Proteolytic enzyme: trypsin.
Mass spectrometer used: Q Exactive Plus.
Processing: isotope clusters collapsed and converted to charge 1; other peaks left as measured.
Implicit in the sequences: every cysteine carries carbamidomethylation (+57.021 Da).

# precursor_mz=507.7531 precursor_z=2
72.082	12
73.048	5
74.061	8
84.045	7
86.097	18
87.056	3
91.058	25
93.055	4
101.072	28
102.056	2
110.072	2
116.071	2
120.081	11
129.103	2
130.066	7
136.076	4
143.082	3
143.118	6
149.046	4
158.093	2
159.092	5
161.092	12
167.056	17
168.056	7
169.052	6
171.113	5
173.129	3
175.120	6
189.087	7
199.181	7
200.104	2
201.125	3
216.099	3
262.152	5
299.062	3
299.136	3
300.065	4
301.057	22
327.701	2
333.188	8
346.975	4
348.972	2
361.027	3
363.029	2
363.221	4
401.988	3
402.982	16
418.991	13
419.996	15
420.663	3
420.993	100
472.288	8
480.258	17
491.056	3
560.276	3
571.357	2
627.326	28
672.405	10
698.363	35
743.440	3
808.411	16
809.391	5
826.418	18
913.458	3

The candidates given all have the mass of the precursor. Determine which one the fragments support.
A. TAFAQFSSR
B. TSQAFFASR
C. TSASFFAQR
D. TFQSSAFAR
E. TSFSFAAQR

Choice B (TSQAFFASR). b and y ions that find a matching peak: 3 for A, 9 for B, 4 for C, 2 for D and 4 for E.

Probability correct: 99%
Fragment ions: 74.06 a(1), 84.05 Imm-Q-17, 101.07 Imm-Q, 120.08 Imm-F, 158.09 y(1)-17, 161.09 a(2), 175.12 y(1), 189.09 b(2), 262.15 y(2), 299.14 b(3)-18, 333.19 y(3), 480.26 y(4), 627.33 y(5), 698.36 y(6), 808.41 y(7)-18, 809.39 y(7)-17, 826.42 y(7), 913.46 y(8)